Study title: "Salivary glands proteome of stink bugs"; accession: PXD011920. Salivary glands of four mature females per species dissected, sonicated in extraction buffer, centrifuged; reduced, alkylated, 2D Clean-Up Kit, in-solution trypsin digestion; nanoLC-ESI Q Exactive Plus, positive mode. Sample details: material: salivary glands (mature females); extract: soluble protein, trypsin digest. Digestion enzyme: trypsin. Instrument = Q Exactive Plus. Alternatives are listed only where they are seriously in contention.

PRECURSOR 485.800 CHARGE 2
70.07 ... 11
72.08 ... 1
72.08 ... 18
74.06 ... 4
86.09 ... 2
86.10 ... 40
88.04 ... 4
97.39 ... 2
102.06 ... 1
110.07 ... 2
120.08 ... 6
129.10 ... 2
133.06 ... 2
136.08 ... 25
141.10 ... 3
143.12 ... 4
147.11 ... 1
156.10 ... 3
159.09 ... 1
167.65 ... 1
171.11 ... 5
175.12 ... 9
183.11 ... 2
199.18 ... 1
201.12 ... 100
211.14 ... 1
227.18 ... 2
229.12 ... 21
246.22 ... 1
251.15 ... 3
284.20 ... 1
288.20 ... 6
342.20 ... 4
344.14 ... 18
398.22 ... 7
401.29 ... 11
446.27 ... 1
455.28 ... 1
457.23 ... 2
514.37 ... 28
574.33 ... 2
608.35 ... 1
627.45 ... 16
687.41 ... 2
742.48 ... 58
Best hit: DIDILIIR
How sure: confident, 99%
Chemical formula: C44H79N11O13 | Share of listed intensity explained: 73% | Bonds covered: 6 of 7
Peak identities:
mz,ion
86.10,Imm-L/I
88.04,a1
175.12,y1
199.18,int. IL-CO
201.12,a2
227.18,int. IL
229.12,b2
288.20,y2
342.20,int. IDI
344.14,b3
401.29,y3
455.28,int. IDIL
457.23,b4
514.37,y4
627.45,y5
742.48,y6